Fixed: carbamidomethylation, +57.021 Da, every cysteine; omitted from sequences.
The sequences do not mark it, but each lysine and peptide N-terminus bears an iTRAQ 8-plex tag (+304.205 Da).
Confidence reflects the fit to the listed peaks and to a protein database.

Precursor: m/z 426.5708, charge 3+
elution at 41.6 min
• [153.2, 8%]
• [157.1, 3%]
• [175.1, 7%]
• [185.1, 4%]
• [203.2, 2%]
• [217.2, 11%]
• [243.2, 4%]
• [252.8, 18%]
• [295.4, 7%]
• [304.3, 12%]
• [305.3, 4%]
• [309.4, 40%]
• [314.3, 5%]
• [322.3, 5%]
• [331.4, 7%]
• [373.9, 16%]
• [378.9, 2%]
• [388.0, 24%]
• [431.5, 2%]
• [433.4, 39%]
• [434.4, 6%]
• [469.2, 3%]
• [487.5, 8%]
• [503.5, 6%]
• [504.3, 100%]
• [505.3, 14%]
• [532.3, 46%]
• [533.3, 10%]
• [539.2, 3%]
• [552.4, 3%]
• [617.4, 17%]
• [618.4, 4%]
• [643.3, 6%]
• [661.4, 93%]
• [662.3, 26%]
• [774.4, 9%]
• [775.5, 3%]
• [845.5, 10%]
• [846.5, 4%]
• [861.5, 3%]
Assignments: 157.1 is y1-H2O; 175.1 is y1; 217.2 is b1 2+; 252.8 is b2 2+; 304.3 is y2; 309.4 is b3 2+; 322.3 is y5-H2O 2+; 331.4 is y5 2+; 373.9 is b4 2+; 388.0 is y6 2+; 433.4 is b1; 434.4 is b1 iso1; 504.3 is b2; 505.3 is b2 iso1; 532.3 is y4; 533.3 is y4 iso1; 552.4 is b7 2+; 617.4 is b3; 618.4 is b3 iso1; 643.3 is y5-H2O; 661.4 is y5; 662.3 is y5 iso1; 774.4 is y6; 775.5 is y6 iso1; 845.5 is y7; 846.5 is y7 iso1; 861.5 is b5
Peptide candidates:
1) QALEDLER (high, 90%)
2) QAIEDELR (very low, 5%)
Mods: only the fixed ones | Chemical formula: C47[13C]7H92N15[15N]O19 | Precursor mass error: -1.9 ppm | Bond coverage: 7 of 7 | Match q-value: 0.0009 | Order taken from the database: none

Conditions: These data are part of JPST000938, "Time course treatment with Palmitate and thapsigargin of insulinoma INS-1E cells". The sample originates from Rattus rattus. Conditions of this sample: material: INS-1E insulinoma cells; strain: INS-1E. The digest was prepared with trypsin. MS/MS on LTQ Orbitrap Velos, fragmentation by CID. The fragment scans are low resolution (about ±0.5 m/z).